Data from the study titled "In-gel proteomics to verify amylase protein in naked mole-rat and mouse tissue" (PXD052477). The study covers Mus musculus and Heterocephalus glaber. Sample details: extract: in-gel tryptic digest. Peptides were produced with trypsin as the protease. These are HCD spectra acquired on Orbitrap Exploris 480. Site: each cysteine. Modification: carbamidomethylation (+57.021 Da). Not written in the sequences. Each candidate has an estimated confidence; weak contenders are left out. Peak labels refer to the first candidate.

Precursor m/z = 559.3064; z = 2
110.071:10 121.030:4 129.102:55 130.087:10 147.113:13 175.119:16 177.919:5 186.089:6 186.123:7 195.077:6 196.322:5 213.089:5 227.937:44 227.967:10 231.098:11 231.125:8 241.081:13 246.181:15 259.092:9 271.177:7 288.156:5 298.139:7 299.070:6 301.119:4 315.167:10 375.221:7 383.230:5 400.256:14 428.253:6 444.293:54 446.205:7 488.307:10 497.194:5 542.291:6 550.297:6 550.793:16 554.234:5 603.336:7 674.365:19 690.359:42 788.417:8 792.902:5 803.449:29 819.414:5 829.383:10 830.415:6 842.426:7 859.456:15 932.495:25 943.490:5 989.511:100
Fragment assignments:
- 175.119: y1+ +R
- 444.293: y4+ +GVI
- 690.359: y6+ +MD
- 803.449: y7+ +I
- 932.495: y8+ +E
- 989.511: y9+ +G
- 186.123: b2+ +KG
- 315.167: b3+ +E
- 428.253: b4+ +I
- 830.415: b8+
- 943.490: b9+ +I
- 271.177: y2-NH3+
- 542.291: y5-NH3+
- 298.139: b3-NH3+
- 400.256: a4+
- 550.297: precursor-H2O++
- 550.793: precursor-NH3++
Ranking:
  KGEIMDGVIR: almost certain
Mods: none | Molecular formula: C47H84N14O15S